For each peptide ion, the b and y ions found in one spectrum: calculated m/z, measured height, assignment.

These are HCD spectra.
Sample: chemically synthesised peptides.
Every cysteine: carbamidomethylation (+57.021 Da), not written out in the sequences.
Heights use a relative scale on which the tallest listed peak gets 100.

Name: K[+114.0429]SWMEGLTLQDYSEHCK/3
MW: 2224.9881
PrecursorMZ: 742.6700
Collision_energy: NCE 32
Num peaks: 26
147.113 33 y1
307.143 51 y2
330.177 31 b2
412.174 7 y6(2+)
444.202 61 y3
469.687 10 y7(2+)
473.726 7 b7(2+)
516.257 17 b3
524.250 9 b8(2+)
573.245 27 y4
590.259 16 y9(2+)
640.782 8 y10(2+)
647.297 20 b4
660.277 58 y5
776.340 17 b5
790.357 8 y13(2+)
823.340 61 y6
833.361 51 b6
938.367 100 y7
946.445 41 b7
1047.493 41 b8
1066.426 81 y8
1160.577 11 b9
1179.510 38 y9
1280.558 32 y10
1450.663 10 y12

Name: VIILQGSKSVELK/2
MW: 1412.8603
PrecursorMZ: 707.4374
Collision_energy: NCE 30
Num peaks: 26
147.113 23 y1
213.160 100 b2
260.197 36 y2
326.244 73 b3
389.239 8 y3
424.248 1 y8(2+)
439.328 14 b4
488.277 13 y9(2+)
544.819 43 y10(2+)
567.386 5 b5
575.340 12 y5
577.843 2 b11(2+)
601.361 81 y11(2+)
624.408 2 b6
657.903 14 y12(2+)
703.435 6 y6
790.467 9 y7
839.535 2 b8
847.488 72 y8
926.567 3 b9
975.547 49 y9
1025.635 3 b10
1088.631 54 y10
1154.678 16 b11
1201.715 39 y11
1267.762 2 b12

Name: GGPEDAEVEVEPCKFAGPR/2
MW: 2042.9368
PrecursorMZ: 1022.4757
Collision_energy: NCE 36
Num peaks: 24
175.119 2 y1
212.103 9 b3
272.172 5 y2
329.193 9 y3
341.146 9 b4
400.230 9 y4
456.173 11 b5
527.210 4 b6
547.299 11 y5
656.252 8 b7
675.394 5 y6
694.853 2 y12(2+)
755.321 6 b8
794.893 2 y14(2+)
835.424 3 y7
884.363 4 b9
932.477 100 y8
965.454 1 y17(2+)
1061.520 45 y9
1160.588 43 y10
1289.631 68 y11
1388.699 42 y12
1517.742 19 y13
1588.779 11 y14

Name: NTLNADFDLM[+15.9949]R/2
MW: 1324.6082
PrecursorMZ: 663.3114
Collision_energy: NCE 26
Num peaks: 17
175.119 8 y1
216.098 96 b2
322.154 9 y2
329.182 31 b3
435.238 15 y3
443.225 14 b4
499.224 5 y8(2+)
514.262 14 b5
550.265 20 y4
555.766 15 y9(2+)
606.290 4 y10(2+)
629.289 3 b6
697.334 32 y5
812.361 47 y6
883.398 51 y7
997.441 100 y8
1110.525 40 y9

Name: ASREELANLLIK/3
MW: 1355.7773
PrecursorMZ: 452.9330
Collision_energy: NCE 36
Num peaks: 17
147.113 31 y1
159.076 2 b2
260.197 34 y2
287.135 2 b5(2+)
315.178 9 b3
373.281 18 y3
444.220 12 b4
486.365 12 y4
573.263 100 b5
600.408 18 y5
643.377 3 y11(2+)
671.445 23 y6
686.347 37 b6
757.384 12 b7
784.529 2 y7
871.427 16 b8
984.511 2 b9

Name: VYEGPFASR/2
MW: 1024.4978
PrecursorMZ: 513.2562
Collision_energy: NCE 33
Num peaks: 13
175.119 10 y1
262.151 4 y2
263.139 23 b2
289.158 4 y5(2+)
317.669 2 y6(2+)
333.188 6 y3
392.182 2 b3
480.257 5 y4
577.309 22 y5
634.331 76 y6
763.373 100 y7
764.361 31 b7
926.437 26 y8

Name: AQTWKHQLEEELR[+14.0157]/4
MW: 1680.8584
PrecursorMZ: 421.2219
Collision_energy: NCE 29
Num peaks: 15
189.135 58 y1
200.103 27 b2
301.151 3 b3
302.219 100 y2
431.261 59 y3
440.725 14 b7(2+)
494.928 5 y11(3+)
497.267 4 b8(2+)
534.278 11 y8(2+)
560.304 39 y4
598.325 5 y9(2+)
626.309 6 b10(2+)
689.346 20 y5
802.430 5 y6
880.442 4 b7

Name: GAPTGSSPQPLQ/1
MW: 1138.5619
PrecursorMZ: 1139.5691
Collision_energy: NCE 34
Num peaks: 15
147.076 21 y1
226.119 32 b3
260.160 13 y2
327.166 2 b4
357.213 100 y3
384.188 3 b5
471.220 3 b6
485.272 4 y4
558.252 7 b7
582.325 28 y5
655.305 12 b8
669.357 4 y6
783.363 5 b9
993.500 3 b11
1011.511 7 y10

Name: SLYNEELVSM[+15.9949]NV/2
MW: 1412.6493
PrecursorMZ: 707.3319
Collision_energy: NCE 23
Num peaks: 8
201.123 19 b2
232.129 34 y2
466.197 100 y4
565.265 34 y5
607.272 15 b5
736.315 19 b6
849.399 32 b7
948.467 49 b8

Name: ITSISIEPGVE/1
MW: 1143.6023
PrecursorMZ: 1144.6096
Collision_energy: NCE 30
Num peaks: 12
148.060 5 y1
215.139 6 b2
247.129 8 y2
302.171 6 b3
304.150 5 y3
401.203 100 y4
415.255 7 b4
502.287 10 b5
530.246 8 y5
615.371 4 b6
744.414 4 b7
997.556 2 b10

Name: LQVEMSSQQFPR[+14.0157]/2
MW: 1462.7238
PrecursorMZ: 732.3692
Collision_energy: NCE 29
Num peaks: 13
189.135 7 y1
242.150 89 b2
286.187 23 y2
341.218 16 b3
433.256 11 y3
470.261 9 b4
561.314 8 y4
689.373 7 y5
776.405 20 y6
863.437 57 y7
994.477 52 y8
1123.520 77 y9
1222.589 100 y10